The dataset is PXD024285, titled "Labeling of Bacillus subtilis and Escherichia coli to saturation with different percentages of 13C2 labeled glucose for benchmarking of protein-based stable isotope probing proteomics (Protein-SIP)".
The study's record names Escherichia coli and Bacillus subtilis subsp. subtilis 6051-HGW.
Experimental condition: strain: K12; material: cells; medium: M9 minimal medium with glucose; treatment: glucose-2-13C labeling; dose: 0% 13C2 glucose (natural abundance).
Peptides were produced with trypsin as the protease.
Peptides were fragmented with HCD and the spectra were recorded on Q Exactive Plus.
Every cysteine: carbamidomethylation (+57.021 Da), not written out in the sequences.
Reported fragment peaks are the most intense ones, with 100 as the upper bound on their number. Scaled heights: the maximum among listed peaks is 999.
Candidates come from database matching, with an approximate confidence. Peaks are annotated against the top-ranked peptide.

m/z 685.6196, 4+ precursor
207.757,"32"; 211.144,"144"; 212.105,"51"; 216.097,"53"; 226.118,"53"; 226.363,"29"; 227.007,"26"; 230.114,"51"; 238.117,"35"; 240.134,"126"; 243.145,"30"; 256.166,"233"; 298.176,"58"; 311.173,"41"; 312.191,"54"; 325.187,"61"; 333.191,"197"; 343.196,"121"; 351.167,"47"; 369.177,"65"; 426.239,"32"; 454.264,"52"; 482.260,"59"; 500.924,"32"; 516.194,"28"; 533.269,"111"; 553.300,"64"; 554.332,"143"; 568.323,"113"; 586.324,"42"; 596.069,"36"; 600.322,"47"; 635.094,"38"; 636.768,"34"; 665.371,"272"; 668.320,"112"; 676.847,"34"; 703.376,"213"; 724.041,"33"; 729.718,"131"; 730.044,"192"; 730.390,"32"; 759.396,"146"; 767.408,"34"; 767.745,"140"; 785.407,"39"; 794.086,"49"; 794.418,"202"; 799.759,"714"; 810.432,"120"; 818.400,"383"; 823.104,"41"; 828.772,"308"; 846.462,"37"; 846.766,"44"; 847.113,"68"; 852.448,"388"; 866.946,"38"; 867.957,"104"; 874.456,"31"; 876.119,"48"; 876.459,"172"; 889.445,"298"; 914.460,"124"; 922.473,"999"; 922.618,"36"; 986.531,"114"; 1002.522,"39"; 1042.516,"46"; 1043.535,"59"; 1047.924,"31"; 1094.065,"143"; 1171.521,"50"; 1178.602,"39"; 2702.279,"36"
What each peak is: 568.323 [y5]; 665.371 [y6]; 333.191 [y6^2+]; 922.473 [y8]; 759.396 [y14^2+]; 986.531 [y18^2+]; 1043.535 [y19^2+]; 1094.065 [y20^2+]; 729.718 [y20^3+]; 767.408 [y21^3+]; 799.759 [y22^3+]; 828.772 [y23^3+]; 852.448 [y24^3+]; 876.119 [y25^3+]; 256.166 [b3]; 343.196 [b4]; 325.187 [b4-H2O]; 211.144 [internal PL]; 212.105 [internal QT-H2O]; 216.097 [internal TN]; 226.118 [internal PQ]; 230.114 [internal QT]; 243.145 [internal NK]; 298.176 [internal SPL]; 312.191 [internal PLT]; 554.332 [internal PLTNK]
Putative peptide: LAASPLTNKPQTPSRPASEQPPAQPR - strong
Modifications: none
Molecular formula: C118H195N37O38
Theoretical neutral mass: 2738.4464 Da
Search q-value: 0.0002
Precursor neutral mass: 2738.449 Da
Order not shown by the fragments: K9-T12, P13-S18, E19-Q20, P22-R26